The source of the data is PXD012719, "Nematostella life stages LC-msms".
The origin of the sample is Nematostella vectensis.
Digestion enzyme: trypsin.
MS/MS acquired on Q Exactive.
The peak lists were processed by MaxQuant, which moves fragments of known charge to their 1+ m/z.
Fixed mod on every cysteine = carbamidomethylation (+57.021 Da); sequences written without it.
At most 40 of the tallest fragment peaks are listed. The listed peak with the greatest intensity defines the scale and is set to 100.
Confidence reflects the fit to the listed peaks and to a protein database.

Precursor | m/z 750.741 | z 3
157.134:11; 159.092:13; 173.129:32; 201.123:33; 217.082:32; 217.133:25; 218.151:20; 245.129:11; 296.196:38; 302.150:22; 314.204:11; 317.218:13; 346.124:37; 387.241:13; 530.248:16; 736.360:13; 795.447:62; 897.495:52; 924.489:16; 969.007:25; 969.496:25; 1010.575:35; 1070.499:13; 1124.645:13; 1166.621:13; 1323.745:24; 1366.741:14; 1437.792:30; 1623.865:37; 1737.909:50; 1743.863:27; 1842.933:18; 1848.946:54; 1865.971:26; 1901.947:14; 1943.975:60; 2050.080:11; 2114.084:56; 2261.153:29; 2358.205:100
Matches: {"LSLAQNWNAELLGHCLLVAK": "99%"}
Molecular formula: C101H164N28O28S
Intensity explained: 45%
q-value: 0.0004
Protein: HIT domain-containing protein (NEMVEDRAFT_v1g162262, A7RSL2)
Position in protein: 63-82
Neutral mass: 2249.201 Da
Residues the ladder does not order: L1-S2, A9-L11, G13-L17, A19-K20
Annotated peaks:
218.151: y2
317.218: y3
897.495: y8
1010.575: y9
1323.745: y12
1437.792: y13
1623.865: y14
1737.909: y15
1865.971: y16
969.007: y17^2
2050.080: y18
201.123: b2
314.204: b3
1848.946: y16-NH3
924.489: y16-H2O^2
296.196: b3-H2O
173.129: a2
159.092: immonium W